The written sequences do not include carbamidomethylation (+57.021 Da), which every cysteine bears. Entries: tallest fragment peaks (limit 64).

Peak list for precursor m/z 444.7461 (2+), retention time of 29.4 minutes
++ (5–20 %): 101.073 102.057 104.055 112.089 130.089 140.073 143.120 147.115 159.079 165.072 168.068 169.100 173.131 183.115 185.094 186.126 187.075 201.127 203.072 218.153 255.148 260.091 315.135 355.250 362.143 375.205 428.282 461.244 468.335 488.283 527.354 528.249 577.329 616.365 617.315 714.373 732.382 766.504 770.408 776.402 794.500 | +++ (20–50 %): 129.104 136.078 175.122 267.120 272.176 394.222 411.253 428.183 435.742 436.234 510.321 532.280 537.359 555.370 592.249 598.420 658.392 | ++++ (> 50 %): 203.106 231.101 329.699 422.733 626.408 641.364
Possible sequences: {"TEMVRPR": "95%"}
Modified residues: none | Formula: C36H65N13O11S | Mass error: +14.5 ppm | Backbone bonds with an ion: 6 of 6 | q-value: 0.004 | Observed mass: 887.478 Da | Peptide ends: one end was not made by the enzyme | Stretches of unproven order: none
Assigned peaks: 102.057 [imm E]; 104.055 [imm M]; 112.089 [imm R-NH3]; 175.122 [y1]; 203.106 [a2]; 231.101 [b2]; 255.148 [y2-NH3]; 272.176 [y2]; 329.699 [y5²⁺]; 362.143 [b3]; 394.222 [y6²⁺]; 411.253 [y3-NH3]; 428.282 [y3]; 435.742 [p-H2O²⁺]; 436.234 [p-NH3²⁺]; 510.321 [y4-NH3]; 527.354 [y4]; 617.315 [b5]; 641.364 [y5-NH3]; 658.392 [y5]; 714.373 [b6]; 770.408 [y6-NH3]

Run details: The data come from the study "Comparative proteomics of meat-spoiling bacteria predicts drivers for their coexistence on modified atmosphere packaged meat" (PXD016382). Experimental condition: material: bacterial cells; medium: meat simulation medium; time: exponential growth phase. The proteins were cleaved with trypsin. Fragment spectra were generated by HCD and measured on Q Exactive HF-X.